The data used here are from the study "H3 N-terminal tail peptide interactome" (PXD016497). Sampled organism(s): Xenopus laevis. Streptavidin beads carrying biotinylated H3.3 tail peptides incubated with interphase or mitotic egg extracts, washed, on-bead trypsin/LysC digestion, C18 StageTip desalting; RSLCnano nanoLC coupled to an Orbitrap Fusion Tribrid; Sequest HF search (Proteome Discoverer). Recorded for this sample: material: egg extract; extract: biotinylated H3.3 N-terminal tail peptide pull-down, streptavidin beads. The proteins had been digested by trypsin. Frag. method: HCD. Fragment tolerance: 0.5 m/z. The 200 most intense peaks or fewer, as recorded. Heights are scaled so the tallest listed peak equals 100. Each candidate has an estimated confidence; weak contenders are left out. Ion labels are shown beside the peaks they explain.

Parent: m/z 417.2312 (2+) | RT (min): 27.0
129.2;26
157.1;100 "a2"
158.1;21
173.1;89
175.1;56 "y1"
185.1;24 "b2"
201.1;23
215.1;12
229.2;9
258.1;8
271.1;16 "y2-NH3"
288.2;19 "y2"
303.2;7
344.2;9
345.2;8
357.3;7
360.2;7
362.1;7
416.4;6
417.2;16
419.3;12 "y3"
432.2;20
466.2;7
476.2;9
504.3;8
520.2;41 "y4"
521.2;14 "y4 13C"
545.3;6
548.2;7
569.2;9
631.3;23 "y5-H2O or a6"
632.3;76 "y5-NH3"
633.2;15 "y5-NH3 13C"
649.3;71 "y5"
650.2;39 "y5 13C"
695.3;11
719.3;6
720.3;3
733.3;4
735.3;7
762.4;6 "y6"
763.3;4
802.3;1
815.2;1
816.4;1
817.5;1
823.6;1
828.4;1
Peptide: ALETMIR
Match confidence: 99%
Runners-up: -
Modifications: none
Chemical formula: C35H64N10O11S
Share of listed intensity explained: 59%
Bonds covered: 6 of 6
Organism: Xenopus laevis
Measured neutral mass: 832.448 Da